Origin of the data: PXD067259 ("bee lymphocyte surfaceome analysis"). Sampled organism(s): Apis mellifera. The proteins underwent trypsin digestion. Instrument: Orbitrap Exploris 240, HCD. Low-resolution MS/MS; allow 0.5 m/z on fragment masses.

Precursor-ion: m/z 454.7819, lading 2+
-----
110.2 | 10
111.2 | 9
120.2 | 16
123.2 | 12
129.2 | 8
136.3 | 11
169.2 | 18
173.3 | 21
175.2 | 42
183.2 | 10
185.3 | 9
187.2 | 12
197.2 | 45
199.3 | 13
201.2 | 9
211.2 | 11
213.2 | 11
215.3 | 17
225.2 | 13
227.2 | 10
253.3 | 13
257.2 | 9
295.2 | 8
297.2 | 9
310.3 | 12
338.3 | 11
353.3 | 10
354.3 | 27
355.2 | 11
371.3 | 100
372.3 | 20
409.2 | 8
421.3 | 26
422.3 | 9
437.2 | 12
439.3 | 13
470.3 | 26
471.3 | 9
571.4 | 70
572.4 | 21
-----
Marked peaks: y1 (175.2); y3 (371.3); y4 (470.3); y5 (571.4); b2 (225.2); b3 (338.3); b4 (439.3); y3-H2O (353.3); y3-NH3 (354.3); b4-H2O (421.3); a2 (197.2); a3 (310.3); y3+i (372.3); y4+i (471.3); y5+i (572.4)
Match: [Gln->pyro-Glu]-QLITVPVR (99%)
Modified residues: cyclisation to pyroglutamate on the N-terminus; Chemical formula: C42H73N11O11; Calculated monoisotopic mass: 907.5491 Da; Error: +0.2 ppm; Share of listed intensity explained: 61%; Cleavages seen: 5 of 7; From protein: Secapin-3 (H9KB88); Location: 91-98; Measured neutral mass: 907.549 Da; Residues whose order the peaks leave open: Q1-L2, P6-V7